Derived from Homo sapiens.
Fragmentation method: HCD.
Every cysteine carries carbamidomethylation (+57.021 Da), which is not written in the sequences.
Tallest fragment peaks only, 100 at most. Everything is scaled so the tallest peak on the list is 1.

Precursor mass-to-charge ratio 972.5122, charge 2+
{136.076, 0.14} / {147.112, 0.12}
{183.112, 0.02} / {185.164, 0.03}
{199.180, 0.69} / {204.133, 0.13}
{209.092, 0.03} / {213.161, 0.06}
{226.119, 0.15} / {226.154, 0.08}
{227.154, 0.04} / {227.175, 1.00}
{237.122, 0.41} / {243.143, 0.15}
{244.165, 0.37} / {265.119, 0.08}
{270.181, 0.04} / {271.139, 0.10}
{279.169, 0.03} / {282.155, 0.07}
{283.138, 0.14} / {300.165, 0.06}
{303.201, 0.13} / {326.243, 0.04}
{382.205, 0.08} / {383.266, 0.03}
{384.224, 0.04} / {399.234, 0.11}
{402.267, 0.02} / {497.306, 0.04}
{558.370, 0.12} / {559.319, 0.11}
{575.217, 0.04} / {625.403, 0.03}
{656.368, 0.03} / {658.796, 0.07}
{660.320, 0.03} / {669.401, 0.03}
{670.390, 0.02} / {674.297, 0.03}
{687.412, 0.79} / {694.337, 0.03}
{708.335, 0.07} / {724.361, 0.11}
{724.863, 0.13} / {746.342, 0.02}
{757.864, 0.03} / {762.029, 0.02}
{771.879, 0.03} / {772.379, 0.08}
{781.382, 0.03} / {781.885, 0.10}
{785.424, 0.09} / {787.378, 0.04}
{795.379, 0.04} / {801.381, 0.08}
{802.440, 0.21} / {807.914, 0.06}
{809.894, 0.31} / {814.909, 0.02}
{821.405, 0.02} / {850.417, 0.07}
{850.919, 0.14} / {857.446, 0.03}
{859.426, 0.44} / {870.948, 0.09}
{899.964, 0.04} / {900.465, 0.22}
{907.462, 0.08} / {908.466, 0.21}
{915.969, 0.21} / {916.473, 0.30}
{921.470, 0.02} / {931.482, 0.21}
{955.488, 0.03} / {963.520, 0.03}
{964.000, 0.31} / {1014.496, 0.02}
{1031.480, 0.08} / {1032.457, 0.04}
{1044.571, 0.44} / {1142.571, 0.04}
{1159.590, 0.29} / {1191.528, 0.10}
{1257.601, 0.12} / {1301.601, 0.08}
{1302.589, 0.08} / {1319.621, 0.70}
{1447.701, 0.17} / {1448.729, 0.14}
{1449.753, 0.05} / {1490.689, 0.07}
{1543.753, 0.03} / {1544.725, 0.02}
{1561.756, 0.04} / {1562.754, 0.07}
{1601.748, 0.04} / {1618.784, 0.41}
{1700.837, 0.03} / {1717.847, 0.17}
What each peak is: 227.175 is b2; 687.412 is y6; 1319.621 is y11; 199.180 is a2; 859.426 is y15++; 1044.571 is y9; 1618.784 is y14; 809.894 is y14++; 964.000 is precursor-NH3++; 916.473 is y16++ isotope; 1159.590 is y10; 900.465 is b8; 802.440 is y7; 915.969 is y16++; 931.482 is y8; 1717.847 is y15; 243.143 is int. NK; 850.919 is y15-NH3++; 724.863 is y12++ isotope; 204.133 is y2; 303.201 is y3; 558.370 is y5; 1257.601 is b11; 147.112 is y1; 399.234 is int. VGNK; 724.361 is y12++; 271.139 is int. VGN; 785.424 is b7; 870.948 is b15++; 772.379 is y13-H2O++; 1301.601 is y11-H2O; 1302.589 is y11-NH3; 907.462 is y16-NH3++; 801.381 is y14-NH3++; 1562.754 is y13 isotope; 850.417 is y15-H2O++; 300.165 is int. GNK; 213.161 is int. LV; 1561.756 is y13; 326.243 is b3; 270.181 is int. LVG; 384.224 is int. LVGN; 497.306 is b5; 1601.748 is y14-NH3; 383.266 is b4; 625.403 is b6; 669.401 is y6-H2O; 185.164 is int. LV-CO; 1543.753 is y13-H2O; 771.879 is b13++; 660.320 is y11++; 781.382 is y13++; 1544.725 is y13-NH3; 670.390 is y6-NH3; 402.267 is y4
Possible sequences:
1. ILVGNKCDLEDERVVGK | confident
Chemical formula: C82H142N24O28S
Precursor error: -2.4 ppm
Explained intensity: 73%
Backbone bonds with an ion: 16 of 16
Precursor neutral mass: 1943.010 Da